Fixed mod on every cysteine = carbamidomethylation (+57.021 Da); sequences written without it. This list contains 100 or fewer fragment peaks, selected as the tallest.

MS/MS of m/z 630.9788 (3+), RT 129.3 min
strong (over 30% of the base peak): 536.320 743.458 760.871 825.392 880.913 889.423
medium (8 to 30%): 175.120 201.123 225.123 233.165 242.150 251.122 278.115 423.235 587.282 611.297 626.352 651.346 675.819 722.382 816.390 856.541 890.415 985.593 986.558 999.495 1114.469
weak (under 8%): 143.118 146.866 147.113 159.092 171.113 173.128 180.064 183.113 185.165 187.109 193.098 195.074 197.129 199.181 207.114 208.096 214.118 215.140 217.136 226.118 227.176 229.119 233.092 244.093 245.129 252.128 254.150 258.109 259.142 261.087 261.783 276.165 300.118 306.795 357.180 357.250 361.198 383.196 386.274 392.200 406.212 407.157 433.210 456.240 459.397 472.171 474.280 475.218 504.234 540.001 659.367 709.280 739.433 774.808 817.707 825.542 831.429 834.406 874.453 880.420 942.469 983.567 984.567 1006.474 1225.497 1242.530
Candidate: IQEGIESLGGYADIFTR with a sodium ion in place of a proton (+21.982 Da) (unlocalised) (probable)
Measured neutral mass: 1889.915 Da
Explained peaks: GI-28 internal at 143.118, GI internal at 171.113, SL-28 internal at 173.128, y1 at 175.120, SL-18 internal at 183.113, SL internal at 201.123, b2-17 at 225.123, DI internal at 229.119, b2 at 242.150, QE internal at 258.109, y2-17 at 259.142, y2 at 276.165, GGY internal at 278.115, y3-17 at 406.212, GYAD internal at 407.157, y3 at 423.235, y4 at 536.320, y5 at 651.346, y12(2+) at 675.819, y6 at 722.382, y14(2+) at 760.871, y15-18(2+) at 816.390, y15(2+) at 825.392, y16-18(2+) at 880.420, y16-17(2+) at 880.913, y16(2+) at 889.423, y8 at 942.469, y9 at 999.495, b10 at 1006.474

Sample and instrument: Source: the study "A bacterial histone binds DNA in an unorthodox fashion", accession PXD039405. Experimental condition: organism: Bdellovibrio bacteriovorus; material: cells; extract: whole cell extract; method: Q Exactive, HCD, 120 min gradient. For digestion, trypsin was used. For these spectra the fragmentation method was HCD.